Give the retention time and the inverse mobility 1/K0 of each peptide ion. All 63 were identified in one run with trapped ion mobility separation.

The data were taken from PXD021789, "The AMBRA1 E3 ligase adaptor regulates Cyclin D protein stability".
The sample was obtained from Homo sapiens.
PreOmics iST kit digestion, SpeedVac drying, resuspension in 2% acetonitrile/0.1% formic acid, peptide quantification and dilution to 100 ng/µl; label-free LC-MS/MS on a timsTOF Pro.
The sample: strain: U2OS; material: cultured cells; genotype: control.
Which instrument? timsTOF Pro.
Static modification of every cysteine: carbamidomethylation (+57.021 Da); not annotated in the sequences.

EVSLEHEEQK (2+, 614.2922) RT 4.1 min; 1/K0 = 0.939
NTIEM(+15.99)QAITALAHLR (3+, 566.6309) RT 28.0 min; 1/K0 = 0.855
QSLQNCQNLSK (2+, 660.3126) RT 5.7 min; 1/K0 = 0.947
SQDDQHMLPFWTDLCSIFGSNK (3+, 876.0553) RT 37.9 min; 1/K0 = 0.985
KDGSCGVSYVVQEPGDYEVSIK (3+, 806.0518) RT 20.6 min; 1/K0 = 0.955
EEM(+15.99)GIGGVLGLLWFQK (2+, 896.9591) RT 37.7 min; 1/K0 = 1.111
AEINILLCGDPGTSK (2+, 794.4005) RT 22.0 min; 1/K0 = 1.043
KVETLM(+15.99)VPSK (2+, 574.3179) RT 9.4 min; 1/K0 = 0.888
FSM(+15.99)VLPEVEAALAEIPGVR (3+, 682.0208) RT 37.3 min; 1/K0 = 0.937
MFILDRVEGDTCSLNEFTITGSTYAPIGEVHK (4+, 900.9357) RT 30.4 min; 1/K0 = 1.135
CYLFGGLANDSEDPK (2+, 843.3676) RT 21.3 min; 1/K0 = 1.114
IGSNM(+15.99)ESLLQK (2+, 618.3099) RT 8.9 min; 1/K0 = 0.957
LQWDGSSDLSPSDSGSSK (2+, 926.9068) RT 16.1 min; 1/K0 = 1.108
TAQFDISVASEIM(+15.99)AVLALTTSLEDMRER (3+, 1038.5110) RT 46.9 min; 1/K0 = 1.236
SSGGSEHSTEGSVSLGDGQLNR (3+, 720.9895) RT 11.1 min; 1/K0 = 1.004
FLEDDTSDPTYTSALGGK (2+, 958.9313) RT 19.2 min; 1/K0 = 1.142
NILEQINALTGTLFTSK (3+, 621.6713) RT 38.9 min; 1/K0 = 0.897
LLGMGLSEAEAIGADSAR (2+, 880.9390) RT 24.4 min; 1/K0 = 1.107
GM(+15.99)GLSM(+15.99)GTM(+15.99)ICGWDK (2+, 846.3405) RT 16.5 min; 1/K0 = 1.066
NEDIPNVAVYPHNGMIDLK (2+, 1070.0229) RT 23.2 min; 1/K0 = 1.226
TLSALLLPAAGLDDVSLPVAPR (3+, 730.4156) RT 36.3 min; 1/K0 = 0.993
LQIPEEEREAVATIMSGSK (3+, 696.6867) RT 25.5 min; 1/K0 = 0.897
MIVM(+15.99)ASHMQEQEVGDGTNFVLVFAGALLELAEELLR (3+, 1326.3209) RT 47.3 min; 1/K0 = 1.212
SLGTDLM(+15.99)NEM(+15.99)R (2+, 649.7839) RT 10.7 min; 1/K0 = 0.931
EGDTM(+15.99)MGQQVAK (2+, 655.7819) RT 5.1 min; 1/K0 = 0.935
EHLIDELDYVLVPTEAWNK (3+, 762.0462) RT 32.4 min; 1/K0 = 0.925
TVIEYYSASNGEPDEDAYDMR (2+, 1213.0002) RT 19.8 min; 1/K0 = 1.251
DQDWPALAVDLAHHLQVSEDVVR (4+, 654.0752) RT 34.8 min; 1/K0 = 0.976
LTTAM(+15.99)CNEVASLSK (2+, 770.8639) RT 13.8 min; 1/K0 = 1.022
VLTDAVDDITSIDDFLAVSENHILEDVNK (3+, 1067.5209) RT 40.8 min; 1/K0 = 1.104
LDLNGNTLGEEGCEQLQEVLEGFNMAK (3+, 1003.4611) RT 37.1 min; 1/K0 = 1.053
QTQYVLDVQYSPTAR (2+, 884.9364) RT 19.8 min; 1/K0 = 1.105
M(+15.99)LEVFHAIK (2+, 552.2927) RT 16.1 min; 1/K0 = 0.920
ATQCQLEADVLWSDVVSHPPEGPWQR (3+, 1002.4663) RT 31.5 min; 1/K0 = 1.045
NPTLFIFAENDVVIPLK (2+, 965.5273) RT 35.9 min; 1/K0 = 1.171
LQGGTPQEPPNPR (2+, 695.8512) RT 8.3 min; 1/K0 = 0.985
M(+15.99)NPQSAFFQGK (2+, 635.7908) RT 13.7 min; 1/K0 = 0.929
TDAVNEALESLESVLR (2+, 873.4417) RT 38.0 min; 1/K0 = 1.083
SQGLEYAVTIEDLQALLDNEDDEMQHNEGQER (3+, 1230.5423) RT 36.3 min; 1/K0 = 1.129
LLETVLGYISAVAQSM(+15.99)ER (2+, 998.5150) RT 38.0 min; 1/K0 = 1.180
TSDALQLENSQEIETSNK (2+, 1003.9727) RT 15.6 min; 1/K0 = 1.143
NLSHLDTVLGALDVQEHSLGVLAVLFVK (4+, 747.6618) RT 41.7 min; 1/K0 = 1.002
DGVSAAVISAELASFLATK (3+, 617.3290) RT 40.2 min; 1/K0 = 0.907
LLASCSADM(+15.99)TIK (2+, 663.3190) RT 11.5 min; 1/K0 = 0.962
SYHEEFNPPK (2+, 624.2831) RT 9.3 min; 1/K0 = 0.924
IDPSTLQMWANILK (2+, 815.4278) RT 35.5 min; 1/K0 = 1.081
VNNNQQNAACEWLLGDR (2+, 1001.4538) RT 21.7 min; 1/K0 = 1.156
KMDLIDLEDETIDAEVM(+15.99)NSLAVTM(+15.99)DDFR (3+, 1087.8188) RT 36.3 min; 1/K0 = 1.075
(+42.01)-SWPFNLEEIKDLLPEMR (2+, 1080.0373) RT 45.9 min; 1/K0 = 1.231
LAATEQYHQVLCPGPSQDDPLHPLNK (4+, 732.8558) RT 19.8 min; 1/K0 = 0.992
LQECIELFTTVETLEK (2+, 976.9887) RT 31.0 min; 1/K0 = 1.177
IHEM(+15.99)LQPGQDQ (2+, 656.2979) RT 7.0 min; 1/K0 = 0.941
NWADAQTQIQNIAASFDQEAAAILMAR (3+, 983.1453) RT 44.5 min; 1/K0 = 1.151
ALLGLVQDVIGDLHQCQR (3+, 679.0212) RT 34.9 min; 1/K0 = 0.944
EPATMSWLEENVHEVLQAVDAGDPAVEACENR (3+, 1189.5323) RT 40.0 min; 1/K0 = 1.093
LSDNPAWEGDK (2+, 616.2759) RT 10.6 min; 1/K0 = 0.908
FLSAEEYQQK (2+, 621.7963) RT 11.8 min; 1/K0 = 0.938
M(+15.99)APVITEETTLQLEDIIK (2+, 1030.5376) RT 30.9 min; 1/K0 = 1.218
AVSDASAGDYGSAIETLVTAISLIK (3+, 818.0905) RT 45.1 min; 1/K0 = 1.065
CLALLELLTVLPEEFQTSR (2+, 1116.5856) RT 46.2 min; 1/K0 = 1.246
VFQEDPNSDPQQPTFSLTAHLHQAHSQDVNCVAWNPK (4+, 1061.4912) RT 21.9 min; 1/K0 = 1.135
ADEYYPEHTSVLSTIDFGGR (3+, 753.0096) RT 23.4 min; 1/K0 = 0.913
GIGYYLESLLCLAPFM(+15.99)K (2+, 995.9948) RT 41.1 min; 1/K0 = 1.187